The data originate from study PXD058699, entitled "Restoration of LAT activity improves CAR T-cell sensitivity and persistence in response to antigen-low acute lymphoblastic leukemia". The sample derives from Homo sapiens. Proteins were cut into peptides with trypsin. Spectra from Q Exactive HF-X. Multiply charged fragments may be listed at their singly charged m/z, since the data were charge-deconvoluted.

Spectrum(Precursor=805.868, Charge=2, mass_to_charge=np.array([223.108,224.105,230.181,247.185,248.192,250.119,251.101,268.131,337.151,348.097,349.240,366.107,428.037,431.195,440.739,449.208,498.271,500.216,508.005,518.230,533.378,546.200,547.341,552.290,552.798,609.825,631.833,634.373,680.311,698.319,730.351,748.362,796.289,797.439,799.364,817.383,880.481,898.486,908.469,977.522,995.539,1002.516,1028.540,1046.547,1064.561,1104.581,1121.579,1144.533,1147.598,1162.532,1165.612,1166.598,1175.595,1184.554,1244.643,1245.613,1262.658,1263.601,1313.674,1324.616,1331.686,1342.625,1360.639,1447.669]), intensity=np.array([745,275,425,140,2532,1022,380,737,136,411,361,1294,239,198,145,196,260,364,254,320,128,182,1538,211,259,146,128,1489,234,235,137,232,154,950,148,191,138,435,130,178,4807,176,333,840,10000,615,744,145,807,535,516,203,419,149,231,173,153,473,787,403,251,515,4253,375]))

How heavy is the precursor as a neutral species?
1609.721 Da, which is the difference m/z − 1.00728 multiplied by 2.

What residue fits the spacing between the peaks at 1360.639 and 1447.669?
Measured gap 87.030 versus residue mass 87.032: a match to serine (S).

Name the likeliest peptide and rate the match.
YSPTS(+79.97)PTYSPTTPK(+4.03) (prob. 0.99)

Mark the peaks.
- y(10)-H3PO4, 1064.561
- y(9), 995.539
- y(12), 1360.639
- y(2), 248.192
- y(5), 547.341
- y(6), 634.373
- internal PTS(+79.97), 366.107
- y(7), 797.439
- a(2), 223.108
- y(10), 1162.532
- y(11)-H3PO4, 1165.612
- y(12)-H2O, 1342.625
- y(8), 898.486
- y(2)-H2O, 230.181
- internal PTS(+79.97)-H2O, 348.097
- b(2), 251.101
- y(13), 1447.669
- y(3), 349.240
- b(5)-H3PO4, 518.230
- y(9)++, 498.271
- b(4)-H2O, 431.195
- b(4), 449.208
- y(9)-H2O, 977.522
- b(7)-H2O, 796.289
- y(12)-H3PO4, 1262.658
- y(8)-H2O++, 440.739
- y(10)-H2O, 1144.533
- y(8)-H2O, 880.481
- y(12)-H3PO4++, 631.833

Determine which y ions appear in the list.
y2, y3, y5, y6, y7, y8, y9, y10, y12 and y13.

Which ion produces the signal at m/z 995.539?
The ion y(9) accounts for m/z 995.539: the last 9 residues (PTYSPTTPK), charge 1+.

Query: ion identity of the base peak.
The peak at m/z 1064.561 is assigned to y(10)-H3PO4, which represents the last 10 residues (SPTYSPTTPK), charge 1+ after loss of phosphoric acid.

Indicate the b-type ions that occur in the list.
b2 and b4.